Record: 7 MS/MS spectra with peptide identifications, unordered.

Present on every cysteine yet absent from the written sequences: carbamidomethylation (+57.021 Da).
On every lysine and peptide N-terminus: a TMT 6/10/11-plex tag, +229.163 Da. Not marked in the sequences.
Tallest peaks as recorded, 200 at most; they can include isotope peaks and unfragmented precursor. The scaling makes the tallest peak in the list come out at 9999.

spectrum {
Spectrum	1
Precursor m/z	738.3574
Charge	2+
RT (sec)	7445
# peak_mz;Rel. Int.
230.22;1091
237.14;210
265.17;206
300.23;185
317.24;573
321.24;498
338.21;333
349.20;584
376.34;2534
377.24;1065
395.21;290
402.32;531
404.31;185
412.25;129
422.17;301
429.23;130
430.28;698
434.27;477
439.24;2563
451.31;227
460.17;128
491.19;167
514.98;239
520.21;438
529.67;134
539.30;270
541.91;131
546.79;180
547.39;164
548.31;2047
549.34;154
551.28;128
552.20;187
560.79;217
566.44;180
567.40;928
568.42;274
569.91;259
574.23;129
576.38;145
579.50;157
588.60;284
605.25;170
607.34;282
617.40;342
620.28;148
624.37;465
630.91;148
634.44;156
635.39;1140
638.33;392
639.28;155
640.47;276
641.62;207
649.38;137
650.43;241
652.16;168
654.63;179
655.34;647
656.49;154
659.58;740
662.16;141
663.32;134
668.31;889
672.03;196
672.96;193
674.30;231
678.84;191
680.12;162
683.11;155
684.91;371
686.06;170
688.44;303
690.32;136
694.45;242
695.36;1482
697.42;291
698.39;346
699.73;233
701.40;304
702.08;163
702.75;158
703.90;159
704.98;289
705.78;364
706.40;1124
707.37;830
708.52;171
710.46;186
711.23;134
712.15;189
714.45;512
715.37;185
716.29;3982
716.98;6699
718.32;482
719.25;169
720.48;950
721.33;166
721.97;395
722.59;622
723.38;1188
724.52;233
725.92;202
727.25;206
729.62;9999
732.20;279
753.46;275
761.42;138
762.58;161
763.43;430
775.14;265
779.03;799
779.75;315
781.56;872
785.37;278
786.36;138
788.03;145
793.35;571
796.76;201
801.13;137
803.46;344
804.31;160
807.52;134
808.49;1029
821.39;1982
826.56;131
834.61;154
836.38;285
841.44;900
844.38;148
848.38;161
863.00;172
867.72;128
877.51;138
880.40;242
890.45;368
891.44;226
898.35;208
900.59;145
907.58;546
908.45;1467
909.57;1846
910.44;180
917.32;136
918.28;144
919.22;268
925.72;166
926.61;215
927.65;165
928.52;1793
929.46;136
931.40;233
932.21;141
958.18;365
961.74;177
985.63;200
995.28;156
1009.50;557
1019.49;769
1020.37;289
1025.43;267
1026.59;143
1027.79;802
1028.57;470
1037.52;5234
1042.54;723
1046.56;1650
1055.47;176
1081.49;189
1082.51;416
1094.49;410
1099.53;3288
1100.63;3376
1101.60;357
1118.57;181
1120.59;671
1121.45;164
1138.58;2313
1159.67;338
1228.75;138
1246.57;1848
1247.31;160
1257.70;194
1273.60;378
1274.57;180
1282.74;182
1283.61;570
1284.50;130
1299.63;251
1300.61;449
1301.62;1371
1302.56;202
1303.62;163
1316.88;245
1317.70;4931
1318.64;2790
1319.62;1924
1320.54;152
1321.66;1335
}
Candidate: FGNSWSETYR (99%)
Elemental formula: C64[13C]4H95N16[15N]O20 | Calculated mass: 1474.7044 Da | Share of listed intensity explained: 36% | Bond coverage: 9 of 9 | Species: Rattus norvegicus
Fragment matches: y2+ at 338.21, a1+ at 349.20, b1+ at 377.24, b2+ at 434.27, y3+ at 439.24, b3+ at 548.31, b3+ isotope at 549.34, a4+ at 607.34, b4-H2O+ at 617.40, b4+ at 635.39, y5-NH3+ at 638.33, y5-NH3+ isotope at 639.28, y5+ at 655.34, y5+ isotope at 656.49, precursor-H2O++ at 729.62, b5-H2O+ at 803.46, b5-H2O+ isotope at 804.31, b5+ at 821.39, y6+ at 841.44, b6-H2O+ at 890.45, b6+ at 908.45, y7+ at 928.52, y7+ isotope at 929.46, b7-H2O+ at 1019.49, b7-H2O+ isotope at 1020.37, y8-NH3+ at 1025.43, y8-NH3+ isotope at 1026.59, b7+ at 1037.52, y8+ at 1042.54, y9-NH3+ at 1082.51, y9+ at 1099.53, b8-H2O+ at 1120.59, b8-H2O+ isotope at 1121.45, b8+ at 1138.58, b9-H2O+ at 1283.61, b9-H2O+ isotope at 1284.50, b9+ at 1301.62, b9+ isotope at 1302.56

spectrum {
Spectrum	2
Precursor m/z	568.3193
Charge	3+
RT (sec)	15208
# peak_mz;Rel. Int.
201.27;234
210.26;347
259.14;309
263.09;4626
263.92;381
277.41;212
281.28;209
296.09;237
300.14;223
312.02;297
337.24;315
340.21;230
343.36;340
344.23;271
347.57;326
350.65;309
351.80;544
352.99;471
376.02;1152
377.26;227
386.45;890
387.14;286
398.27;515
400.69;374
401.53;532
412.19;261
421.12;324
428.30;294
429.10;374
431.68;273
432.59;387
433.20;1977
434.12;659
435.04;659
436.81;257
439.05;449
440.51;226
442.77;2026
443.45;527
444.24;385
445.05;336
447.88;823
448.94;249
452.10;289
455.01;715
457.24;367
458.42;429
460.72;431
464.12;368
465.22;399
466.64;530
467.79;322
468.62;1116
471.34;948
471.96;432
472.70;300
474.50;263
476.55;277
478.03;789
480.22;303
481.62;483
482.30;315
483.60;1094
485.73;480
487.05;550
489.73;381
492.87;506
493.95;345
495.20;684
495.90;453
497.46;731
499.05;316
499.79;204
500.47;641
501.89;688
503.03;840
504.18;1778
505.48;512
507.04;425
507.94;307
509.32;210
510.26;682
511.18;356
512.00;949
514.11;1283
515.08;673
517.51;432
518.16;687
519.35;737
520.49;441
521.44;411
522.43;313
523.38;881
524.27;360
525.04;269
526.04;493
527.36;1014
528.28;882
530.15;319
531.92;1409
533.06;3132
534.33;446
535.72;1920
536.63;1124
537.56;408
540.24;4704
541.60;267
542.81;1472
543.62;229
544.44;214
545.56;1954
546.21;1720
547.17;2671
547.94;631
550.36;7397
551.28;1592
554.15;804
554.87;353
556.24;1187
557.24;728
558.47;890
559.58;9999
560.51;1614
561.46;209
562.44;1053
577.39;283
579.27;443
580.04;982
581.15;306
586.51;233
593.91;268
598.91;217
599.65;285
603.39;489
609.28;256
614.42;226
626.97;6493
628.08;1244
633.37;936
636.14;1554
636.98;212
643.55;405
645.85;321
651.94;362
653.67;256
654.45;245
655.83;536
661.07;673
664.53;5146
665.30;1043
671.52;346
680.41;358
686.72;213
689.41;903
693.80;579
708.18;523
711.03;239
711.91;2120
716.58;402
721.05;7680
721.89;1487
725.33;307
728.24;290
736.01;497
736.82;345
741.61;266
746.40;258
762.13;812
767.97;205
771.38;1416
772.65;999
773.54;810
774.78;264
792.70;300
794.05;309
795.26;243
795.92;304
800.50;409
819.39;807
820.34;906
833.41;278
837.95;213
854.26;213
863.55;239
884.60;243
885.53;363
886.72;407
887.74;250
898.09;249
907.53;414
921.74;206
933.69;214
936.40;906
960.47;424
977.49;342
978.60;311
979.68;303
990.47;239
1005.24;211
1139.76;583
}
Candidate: LISEVIGESLGIPM(ox) (90%)
Elemental formula: C73[13C]4H132N15[15N]O24S | Calculated mass: 1701.9426 Da | Share of listed intensity explained: 26% | Bond coverage: 8 of 13 | Species: Rattus norvegicus
Fragment matches: y2+ at 263.09, y3+ at 376.02, y4+ at 433.20, y4+ isotope at 434.12, b7++ at 471.34, b8++ at 535.72, y5+ at 546.21, precursor-H2O+++ at 562.44, b10-H2O++ at 626.97, y6+ at 633.37, b10++ at 636.14, b11++ at 664.53, b12-H2O++ at 711.91, b12++ at 721.05, y7+ at 762.13, b5+ at 771.38, y8+ at 819.39, b6+ at 884.60

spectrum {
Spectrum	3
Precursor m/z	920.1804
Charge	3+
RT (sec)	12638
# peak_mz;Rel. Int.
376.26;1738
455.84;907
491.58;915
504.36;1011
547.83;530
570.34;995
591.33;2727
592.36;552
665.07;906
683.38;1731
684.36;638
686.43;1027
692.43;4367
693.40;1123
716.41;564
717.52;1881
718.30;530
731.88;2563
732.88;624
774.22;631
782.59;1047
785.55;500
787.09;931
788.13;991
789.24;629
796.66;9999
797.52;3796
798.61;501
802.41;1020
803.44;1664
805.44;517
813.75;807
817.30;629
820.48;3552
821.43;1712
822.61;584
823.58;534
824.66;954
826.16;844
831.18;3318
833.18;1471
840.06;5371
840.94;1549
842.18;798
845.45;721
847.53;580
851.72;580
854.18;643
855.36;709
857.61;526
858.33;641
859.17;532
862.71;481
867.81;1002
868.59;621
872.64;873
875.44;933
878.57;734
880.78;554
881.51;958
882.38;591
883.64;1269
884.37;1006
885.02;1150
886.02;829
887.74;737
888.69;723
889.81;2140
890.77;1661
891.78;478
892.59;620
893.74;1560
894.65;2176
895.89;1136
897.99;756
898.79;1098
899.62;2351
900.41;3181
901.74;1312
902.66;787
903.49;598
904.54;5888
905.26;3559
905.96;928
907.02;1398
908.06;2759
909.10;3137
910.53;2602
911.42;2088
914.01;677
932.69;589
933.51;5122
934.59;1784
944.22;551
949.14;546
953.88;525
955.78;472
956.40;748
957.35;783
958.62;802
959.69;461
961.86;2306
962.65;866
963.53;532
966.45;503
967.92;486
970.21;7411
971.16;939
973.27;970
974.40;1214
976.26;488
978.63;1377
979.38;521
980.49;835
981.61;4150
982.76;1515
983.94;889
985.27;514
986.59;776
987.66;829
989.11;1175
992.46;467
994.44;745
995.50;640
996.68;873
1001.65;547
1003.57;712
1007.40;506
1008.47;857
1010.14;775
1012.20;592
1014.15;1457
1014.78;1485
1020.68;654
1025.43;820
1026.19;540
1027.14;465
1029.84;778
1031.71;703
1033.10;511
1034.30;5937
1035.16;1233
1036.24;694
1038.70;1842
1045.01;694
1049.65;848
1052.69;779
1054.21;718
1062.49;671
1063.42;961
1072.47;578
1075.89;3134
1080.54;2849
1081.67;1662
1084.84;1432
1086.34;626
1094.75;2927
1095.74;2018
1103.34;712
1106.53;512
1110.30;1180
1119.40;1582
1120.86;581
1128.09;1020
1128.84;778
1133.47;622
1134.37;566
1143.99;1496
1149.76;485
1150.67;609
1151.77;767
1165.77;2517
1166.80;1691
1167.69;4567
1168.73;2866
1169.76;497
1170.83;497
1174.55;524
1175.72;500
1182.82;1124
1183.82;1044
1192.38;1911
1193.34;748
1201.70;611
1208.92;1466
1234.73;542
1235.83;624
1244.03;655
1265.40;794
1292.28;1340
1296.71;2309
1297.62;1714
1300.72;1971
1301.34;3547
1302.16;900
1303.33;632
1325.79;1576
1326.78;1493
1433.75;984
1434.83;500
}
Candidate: LNLIGGLAIACHESFLQTSQK (99%)
Elemental formula: C117[13C]8H206N30[15N]2O35S | Calculated mass: 2757.5253 Da | Share of listed intensity explained: 44% | Bond coverage: 16 of 20
Fragment matches: y1+ at 376.26, y2+ at 504.36, b3+ at 570.34, y3+ at 591.33, y3+ isotope at 592.36, b4+ at 683.38, b4+ isotope at 684.36, y4+ at 692.43, y4+ isotope at 693.40, y10++ at 717.52, b12++ at 731.88, b13++ at 796.66, y5-NH3+ at 803.44, y5+ at 820.48, y5+ isotope at 821.43, b14-H2O++ at 831.18, y12++ at 833.18, b14++ at 840.06, b7-H2O+ at 892.59, b15-H2O++ at 904.54, b7+ at 910.53, y6+ at 933.51, y6+ isotope at 934.59, b16++ at 970.21, b8+ or y15++ at 981.61, b17++ at 1034.30, y17++ at 1038.70, y7+ at 1080.54, y7+ isotope at 1081.67, b18++ at 1084.84, b9+ at 1094.75, b9+ isotope at 1095.74, b19++ at 1128.09, b10+ at 1165.77, b10+ isotope at 1166.80, y8+ at 1167.69, y8+ isotope at 1168.73, b20++ at 1192.38, y20++ at 1208.92, y9+ at 1296.71, y9+ isotope at 1297.62, b11+ at 1325.79, b11+ isotope at 1326.78, y10+ at 1433.75, y10+ isotope at 1434.83

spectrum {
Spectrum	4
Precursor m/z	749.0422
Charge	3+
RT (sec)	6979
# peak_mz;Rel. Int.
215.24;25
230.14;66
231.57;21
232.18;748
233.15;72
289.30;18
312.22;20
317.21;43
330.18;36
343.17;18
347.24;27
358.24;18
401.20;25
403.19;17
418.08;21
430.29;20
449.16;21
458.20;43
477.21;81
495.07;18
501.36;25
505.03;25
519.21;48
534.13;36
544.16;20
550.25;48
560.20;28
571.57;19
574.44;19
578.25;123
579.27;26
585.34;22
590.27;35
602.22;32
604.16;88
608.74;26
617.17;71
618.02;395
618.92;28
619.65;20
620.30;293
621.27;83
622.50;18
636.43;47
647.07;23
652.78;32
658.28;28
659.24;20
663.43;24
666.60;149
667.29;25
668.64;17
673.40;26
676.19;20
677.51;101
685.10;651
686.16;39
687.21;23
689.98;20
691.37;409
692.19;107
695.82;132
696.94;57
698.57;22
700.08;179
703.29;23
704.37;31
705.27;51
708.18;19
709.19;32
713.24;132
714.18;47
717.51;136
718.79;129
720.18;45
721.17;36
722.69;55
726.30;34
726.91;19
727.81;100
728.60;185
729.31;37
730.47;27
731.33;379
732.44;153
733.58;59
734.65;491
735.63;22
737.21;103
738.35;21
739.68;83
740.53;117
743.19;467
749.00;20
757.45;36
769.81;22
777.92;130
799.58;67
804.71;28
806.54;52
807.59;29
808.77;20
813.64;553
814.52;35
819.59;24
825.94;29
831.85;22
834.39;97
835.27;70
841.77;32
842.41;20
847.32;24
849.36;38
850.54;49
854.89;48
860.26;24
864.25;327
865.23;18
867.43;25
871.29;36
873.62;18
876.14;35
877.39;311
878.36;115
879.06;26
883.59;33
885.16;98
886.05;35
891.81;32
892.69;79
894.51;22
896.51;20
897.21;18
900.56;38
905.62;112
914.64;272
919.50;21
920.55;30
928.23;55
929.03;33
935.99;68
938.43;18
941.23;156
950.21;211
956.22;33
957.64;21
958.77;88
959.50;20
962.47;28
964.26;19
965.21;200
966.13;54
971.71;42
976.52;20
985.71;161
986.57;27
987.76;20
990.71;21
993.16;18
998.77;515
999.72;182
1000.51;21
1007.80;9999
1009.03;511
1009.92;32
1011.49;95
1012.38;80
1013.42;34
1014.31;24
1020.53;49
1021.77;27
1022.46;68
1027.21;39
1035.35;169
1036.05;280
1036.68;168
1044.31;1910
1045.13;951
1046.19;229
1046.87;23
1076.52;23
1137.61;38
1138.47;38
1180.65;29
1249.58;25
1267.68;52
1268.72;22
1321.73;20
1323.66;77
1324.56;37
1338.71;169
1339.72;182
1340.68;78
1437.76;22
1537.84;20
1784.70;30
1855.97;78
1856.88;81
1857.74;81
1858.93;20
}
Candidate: SCTLGEKFDETTADGR (99%)
Elemental formula: C88[13C]8H155N23[15N]2O34S | Calculated mass: 2244.1098 Da | Share of listed intensity explained: 54% | Bond coverage: 9 of 15 | Species: Rattus norvegicus
Fragment matches: y2+ at 232.18, b7++ at 618.02, y6+ at 620.30, y6+ isotope at 621.27, y10++ at 685.10, b4+ at 691.37, b4+ isotope at 692.19, y7-H2O+ at 731.33, y7-H2O+ isotope at 732.44, precursor-H2O+++ at 743.19, b10++ at 813.64, b6+ at 877.39, b6+ isotope at 878.36, b12++ at 914.64, b13++ at 950.21, y15++ at 965.21, b14++ at 1007.80, b15++ at 1036.05

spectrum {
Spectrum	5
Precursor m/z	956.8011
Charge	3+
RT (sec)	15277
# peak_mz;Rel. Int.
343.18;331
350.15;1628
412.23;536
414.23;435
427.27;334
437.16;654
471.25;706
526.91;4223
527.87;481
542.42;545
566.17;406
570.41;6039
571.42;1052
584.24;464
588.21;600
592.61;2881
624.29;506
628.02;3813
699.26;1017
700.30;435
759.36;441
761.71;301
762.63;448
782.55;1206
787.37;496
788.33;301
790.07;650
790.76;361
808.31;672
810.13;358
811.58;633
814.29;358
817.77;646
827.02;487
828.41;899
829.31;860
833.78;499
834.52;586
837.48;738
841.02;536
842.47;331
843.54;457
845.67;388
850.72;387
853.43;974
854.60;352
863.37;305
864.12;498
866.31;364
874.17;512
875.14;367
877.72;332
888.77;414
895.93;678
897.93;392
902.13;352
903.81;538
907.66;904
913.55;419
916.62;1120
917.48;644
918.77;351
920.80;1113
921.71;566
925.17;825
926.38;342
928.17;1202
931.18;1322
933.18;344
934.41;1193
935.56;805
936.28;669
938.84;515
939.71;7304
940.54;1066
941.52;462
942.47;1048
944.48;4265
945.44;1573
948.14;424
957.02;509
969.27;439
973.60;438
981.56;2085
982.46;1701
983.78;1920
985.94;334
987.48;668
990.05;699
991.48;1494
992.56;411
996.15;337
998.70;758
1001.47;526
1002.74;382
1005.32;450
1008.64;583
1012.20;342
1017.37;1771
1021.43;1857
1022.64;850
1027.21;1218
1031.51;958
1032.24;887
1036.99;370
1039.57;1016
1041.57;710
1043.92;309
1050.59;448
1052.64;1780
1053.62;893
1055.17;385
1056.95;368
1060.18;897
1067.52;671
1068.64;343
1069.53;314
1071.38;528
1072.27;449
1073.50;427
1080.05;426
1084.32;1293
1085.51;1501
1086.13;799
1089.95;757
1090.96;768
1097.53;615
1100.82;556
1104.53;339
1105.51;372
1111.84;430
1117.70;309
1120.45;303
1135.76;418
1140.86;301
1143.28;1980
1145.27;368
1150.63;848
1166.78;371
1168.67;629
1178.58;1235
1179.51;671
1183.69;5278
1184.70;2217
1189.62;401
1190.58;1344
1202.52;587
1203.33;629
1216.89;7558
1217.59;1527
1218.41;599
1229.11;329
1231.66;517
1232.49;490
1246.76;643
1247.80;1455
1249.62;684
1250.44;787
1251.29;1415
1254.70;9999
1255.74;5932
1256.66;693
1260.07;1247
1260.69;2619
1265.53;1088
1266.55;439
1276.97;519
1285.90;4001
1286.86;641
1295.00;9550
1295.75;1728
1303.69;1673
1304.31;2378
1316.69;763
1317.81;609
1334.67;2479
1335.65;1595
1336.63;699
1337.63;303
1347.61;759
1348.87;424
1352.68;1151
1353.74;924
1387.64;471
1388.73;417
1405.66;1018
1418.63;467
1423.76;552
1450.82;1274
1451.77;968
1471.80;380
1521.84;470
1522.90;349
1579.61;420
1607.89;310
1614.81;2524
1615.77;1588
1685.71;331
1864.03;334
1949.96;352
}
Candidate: LAGVPDAQAMAPVADQLYEDFSSPF (99%)
Elemental formula: C127[13C]4H195N28[15N]O41S | Calculated mass: 2867.3891 Da | Share of listed intensity explained: 46% | Bond coverage: 19 of 24 | Species: Rattus norvegicus
Fragment matches: y3+ at 350.15, b2+ at 414.23, y4+ at 437.16, b3+ at 471.25, b9++ at 526.91, b4+ at 570.41, b4+ isotope at 571.42, y5+ at 584.24, b11++ at 628.02, y6+ at 699.26, y6+ isotope at 700.30, b6+ at 782.55, y7+ at 828.41, b7+ at 853.43, b7+ isotope at 854.60, b17++ at 939.71, b8+ at 981.56, y8+ at 991.48, y8+ isotope at 992.56, b18++ at 1021.43, b9+ at 1052.64, b9+ isotope at 1053.62, b19++ at 1085.51, y9+ at 1104.53, b20++ at 1143.28, b10+ at 1183.69, b10+ isotope at 1184.70, b21++ at 1216.89, b22-H2O++ at 1251.29, b11+ at 1254.70, b11+ isotope at 1255.74, b22++ at 1260.07, b23-H2O++ at 1295.00, b23++ at 1303.69, y11+ at 1347.61, y12+ at 1418.63, b13+ at 1450.82, b13+ isotope at 1451.77, b14+ at 1521.84, b14+ isotope at 1522.90, y14+ at 1614.81, y14+ isotope at 1615.77, y15+ at 1685.71

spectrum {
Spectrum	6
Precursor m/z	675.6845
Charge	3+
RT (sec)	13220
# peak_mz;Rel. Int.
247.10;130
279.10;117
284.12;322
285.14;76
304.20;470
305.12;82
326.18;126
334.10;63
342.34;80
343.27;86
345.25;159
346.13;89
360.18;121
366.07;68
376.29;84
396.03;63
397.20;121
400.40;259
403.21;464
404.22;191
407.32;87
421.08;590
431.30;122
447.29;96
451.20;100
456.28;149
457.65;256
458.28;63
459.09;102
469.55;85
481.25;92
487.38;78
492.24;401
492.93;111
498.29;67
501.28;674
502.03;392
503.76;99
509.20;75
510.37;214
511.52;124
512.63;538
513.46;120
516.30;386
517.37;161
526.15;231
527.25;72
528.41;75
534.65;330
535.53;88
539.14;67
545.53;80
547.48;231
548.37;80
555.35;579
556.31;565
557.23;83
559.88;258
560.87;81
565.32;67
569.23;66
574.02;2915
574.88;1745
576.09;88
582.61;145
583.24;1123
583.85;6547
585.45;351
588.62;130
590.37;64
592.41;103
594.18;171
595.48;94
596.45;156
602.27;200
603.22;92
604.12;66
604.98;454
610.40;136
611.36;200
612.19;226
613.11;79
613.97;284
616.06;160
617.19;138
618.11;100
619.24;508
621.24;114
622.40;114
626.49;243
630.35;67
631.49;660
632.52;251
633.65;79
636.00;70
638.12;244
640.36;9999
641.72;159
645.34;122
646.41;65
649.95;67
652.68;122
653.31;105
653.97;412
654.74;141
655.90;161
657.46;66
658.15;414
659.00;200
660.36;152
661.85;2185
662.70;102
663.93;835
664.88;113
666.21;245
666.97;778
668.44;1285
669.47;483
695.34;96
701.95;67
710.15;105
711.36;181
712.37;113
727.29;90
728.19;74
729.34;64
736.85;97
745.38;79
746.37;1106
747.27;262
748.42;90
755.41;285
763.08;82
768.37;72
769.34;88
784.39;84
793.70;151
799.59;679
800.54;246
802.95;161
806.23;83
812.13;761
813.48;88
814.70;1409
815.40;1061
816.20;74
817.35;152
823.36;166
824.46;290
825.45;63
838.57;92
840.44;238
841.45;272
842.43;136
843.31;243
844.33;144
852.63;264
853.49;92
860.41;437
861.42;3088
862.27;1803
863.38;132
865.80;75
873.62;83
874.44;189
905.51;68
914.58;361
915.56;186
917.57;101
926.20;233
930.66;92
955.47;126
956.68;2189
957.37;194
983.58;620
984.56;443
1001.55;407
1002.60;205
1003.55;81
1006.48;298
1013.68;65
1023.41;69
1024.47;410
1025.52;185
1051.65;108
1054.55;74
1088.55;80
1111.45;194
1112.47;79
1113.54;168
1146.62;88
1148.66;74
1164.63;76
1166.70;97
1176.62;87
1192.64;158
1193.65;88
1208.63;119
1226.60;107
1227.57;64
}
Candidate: IIVIMDSYDN(deam)DLVER (95%)
Elemental formula: C86[13C]4H146N19[15N]O30S | Calculated mass: 2024.0339 Da | Share of listed intensity explained: 36% | Bond coverage: 10 of 14 | Species: Rattus norvegicus
Fragment matches: y2+ at 304.20, y3+ at 403.21, y4+ at 516.30, y4+ isotope at 517.37, b3+ at 555.35, b8-H2O++ at 574.02, b8++ at 583.24, y10++ at 613.97, b9++ at 640.36, b4+ at 668.44, b4+ isotope at 669.47, y6+ at 746.37, y6+ isotope at 747.27, b11++ at 755.41, b5+ at 799.59, b5+ isotope at 800.54, y7+ or b13++ at 861.42, b6+ at 914.58, b6+ isotope at 915.56, b7+ at 1001.55, b7+ isotope at 1002.60, y8+ at 1024.47, y8+ isotope at 1025.52

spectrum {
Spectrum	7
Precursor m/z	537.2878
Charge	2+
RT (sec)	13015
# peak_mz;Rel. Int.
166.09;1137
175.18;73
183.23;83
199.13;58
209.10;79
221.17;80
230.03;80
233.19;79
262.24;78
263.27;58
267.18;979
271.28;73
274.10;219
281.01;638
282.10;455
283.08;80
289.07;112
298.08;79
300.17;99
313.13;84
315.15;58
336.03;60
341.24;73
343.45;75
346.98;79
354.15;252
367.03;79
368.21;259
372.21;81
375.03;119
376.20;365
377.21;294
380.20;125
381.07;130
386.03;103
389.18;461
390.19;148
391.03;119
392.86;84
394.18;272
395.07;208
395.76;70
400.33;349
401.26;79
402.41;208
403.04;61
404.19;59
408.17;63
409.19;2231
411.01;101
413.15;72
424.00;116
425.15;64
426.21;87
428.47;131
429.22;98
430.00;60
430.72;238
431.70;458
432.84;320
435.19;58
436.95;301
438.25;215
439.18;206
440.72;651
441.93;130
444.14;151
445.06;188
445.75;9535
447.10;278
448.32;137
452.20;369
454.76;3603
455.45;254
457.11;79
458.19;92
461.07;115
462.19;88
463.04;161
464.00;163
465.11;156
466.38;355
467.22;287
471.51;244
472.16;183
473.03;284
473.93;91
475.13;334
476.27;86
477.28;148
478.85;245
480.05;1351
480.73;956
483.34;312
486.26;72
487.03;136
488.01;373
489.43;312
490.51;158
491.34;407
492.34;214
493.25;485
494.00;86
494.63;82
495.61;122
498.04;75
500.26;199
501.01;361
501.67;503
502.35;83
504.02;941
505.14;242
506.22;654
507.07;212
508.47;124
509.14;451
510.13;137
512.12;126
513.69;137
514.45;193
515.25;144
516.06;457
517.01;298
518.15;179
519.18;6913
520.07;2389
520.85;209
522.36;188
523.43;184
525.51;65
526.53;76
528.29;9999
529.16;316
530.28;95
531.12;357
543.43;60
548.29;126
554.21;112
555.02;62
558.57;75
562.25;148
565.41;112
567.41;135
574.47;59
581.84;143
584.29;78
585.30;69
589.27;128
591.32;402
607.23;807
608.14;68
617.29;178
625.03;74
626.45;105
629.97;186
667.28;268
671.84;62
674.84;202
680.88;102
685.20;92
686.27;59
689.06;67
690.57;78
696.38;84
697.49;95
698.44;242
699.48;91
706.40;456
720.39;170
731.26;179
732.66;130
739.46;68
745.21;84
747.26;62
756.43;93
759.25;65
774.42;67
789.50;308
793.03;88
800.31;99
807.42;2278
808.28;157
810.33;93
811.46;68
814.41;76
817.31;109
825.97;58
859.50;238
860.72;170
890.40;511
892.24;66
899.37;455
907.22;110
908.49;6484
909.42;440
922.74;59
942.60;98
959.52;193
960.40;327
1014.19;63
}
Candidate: LTFDTTF (99%)
Elemental formula: C48[13C]4H77N8[15N]O15 | Calculated mass: 1072.5644 Da | Share of listed intensity explained: 29% | Bond coverage: 4 of 6 | Species: Rattus norvegicus
Fragment matches: y1+ at 166.09, y2+ at 267.18, y3+ at 368.21, precursor-H2O++ at 528.29, b3+ at 591.32, b4+ at 706.40, b5-H2O+ at 789.50, b5+ at 807.42, b5+ isotope at 808.28, b6-H2O+ at 890.40, b6+ at 908.49, b6+ isotope at 909.42

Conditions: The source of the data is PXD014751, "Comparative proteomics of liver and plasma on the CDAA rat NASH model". The sample originates from Rattus norvegicus. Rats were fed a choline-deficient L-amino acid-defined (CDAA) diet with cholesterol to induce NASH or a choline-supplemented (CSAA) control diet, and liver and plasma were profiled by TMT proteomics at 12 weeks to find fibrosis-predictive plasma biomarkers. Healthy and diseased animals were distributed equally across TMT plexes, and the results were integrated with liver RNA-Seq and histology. Sample conditions: strain: Han Wistar (RjHan:WI); time: 12 weeks on diet; diet: CDAA and CSAA animals mixed in one TMT plex. The protease here was trypsin. MS2 spectra: CID, acquired on Orbitrap Fusion Lumos. The fragment scans are low resolution (about ±0.5 m/z).